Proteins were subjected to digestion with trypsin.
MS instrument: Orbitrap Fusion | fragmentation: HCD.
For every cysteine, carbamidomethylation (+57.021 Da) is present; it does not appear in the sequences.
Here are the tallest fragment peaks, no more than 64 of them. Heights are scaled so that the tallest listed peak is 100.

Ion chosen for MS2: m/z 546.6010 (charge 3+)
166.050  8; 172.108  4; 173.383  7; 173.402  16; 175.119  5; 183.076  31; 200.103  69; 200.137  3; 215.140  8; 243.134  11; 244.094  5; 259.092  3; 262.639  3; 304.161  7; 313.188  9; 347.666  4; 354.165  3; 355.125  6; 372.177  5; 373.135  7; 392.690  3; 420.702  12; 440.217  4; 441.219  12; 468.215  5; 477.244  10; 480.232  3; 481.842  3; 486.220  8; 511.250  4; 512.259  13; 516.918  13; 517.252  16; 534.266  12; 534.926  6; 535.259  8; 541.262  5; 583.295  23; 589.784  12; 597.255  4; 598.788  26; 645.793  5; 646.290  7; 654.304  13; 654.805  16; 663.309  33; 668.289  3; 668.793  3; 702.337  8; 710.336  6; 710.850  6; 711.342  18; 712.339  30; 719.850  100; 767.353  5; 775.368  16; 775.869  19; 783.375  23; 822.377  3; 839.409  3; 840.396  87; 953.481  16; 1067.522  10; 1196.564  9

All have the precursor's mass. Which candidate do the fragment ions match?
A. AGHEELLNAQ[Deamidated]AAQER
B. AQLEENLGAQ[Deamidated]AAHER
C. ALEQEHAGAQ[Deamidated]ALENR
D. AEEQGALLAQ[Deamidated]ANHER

Best fit: B
Per candidate, the matched b and y ions number 2 for A, 19 for B, 5 for C and 3 for D.

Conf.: 99%
Fragment matches: 175.119 (y1+ +R), 304.161 (y2+ +E), 441.219 (y3+ +H), 512.259 (y4+ +A), 583.295 (y5+ +A), 712.339 (y6+ +Q[Deamidated]), 783.375 (y7+ +A), 840.396 (y8+ +G), 420.702 (y8++), 953.481 (y9+ +L), 477.244 (y9++), 1067.522 (y10+ +N), 534.266 (y10++), 1196.564 (y11+ +E), 598.788 (y11++), 663.309 (y12++ +E), 719.850 (y13++ +L), 200.103 (b2+ +AQ), 313.188 (b3+ +L), 347.666 (y6-H2O++), 589.784 (y11-H2O++), 654.304 (y12-H2O++), 710.850 (y13-H2O++), 711.342 (y13-NH3++), 775.368 (y14-NH3++), 183.076 (b2-NH3+), 668.289 (b6-NH3+), 172.108 (a2+), 215.140 (int. LE-CO), 243.134 (int. LE), 244.094 (int. EN), 259.092 (int. EE), 354.165 (int. LEE-H2O), 355.125 (int. EEN-H2O), 372.177 (int. LEE), 373.135 (int. EEN), 486.220 (int. LEEN), 654.805 (y12-H2O++ M+1), 775.869 (y14-NH3++ M+1)